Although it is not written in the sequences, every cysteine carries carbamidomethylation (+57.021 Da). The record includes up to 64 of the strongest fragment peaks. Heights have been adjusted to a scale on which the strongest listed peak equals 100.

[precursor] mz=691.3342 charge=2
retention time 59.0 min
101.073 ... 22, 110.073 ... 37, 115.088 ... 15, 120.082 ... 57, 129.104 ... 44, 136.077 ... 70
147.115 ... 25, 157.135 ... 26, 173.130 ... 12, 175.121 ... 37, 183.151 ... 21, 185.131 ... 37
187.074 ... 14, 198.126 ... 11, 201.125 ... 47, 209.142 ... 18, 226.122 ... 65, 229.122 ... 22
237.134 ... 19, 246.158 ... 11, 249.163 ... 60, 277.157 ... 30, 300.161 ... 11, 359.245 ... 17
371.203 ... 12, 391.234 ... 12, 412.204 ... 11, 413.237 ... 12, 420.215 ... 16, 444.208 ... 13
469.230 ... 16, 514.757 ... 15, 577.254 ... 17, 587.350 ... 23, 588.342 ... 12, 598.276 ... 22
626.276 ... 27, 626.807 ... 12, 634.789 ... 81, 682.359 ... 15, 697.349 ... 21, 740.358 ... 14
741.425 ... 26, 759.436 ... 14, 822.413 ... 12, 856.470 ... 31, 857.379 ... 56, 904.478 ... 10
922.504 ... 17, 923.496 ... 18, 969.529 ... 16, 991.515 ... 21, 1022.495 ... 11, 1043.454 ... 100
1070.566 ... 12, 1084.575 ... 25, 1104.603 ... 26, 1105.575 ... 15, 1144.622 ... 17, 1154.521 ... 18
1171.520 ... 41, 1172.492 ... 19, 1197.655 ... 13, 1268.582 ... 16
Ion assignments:
* 175.121 = y1 +R
* 469.230 = y3 +YM
* 598.276 = y4 +E
* 697.349 = y5 +V
* 857.379 = y6 +C
* 1043.454 = y7 +W
* 1171.520 = y8 +Q
* 1268.582 = y9 +P
* 634.789 = y9^2
* 577.254 = y8-18^2
* 626.276 = y9-17^2
* 183.151 = a2
* 412.204 = internal PQW
* 101.073 = Q immonium
* 136.077 = Y immonium
Interpretation: IPQWCVEYMR
How sure: very strong, 99%
Modifications: only the fixed ones
Chemical formula: C62H92N16O16S2
Monoisotopic mass: 1380.6319 Da
Precursor mass error: +15.9 ppm
Species: Homo sapiens
Measured neutral mass: 1380.654 Da
Residues whose order the peaks leave open: Y8-M9

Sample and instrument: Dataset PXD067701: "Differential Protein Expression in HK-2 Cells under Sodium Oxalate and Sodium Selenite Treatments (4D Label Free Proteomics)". The sample was taken from Homo sapiens. Recorded for this sample: strain: HK-2; material: cells. The digesting enzyme was trypsin. Mass spectrometer: Q Exactive. Fragmentation method: HCD.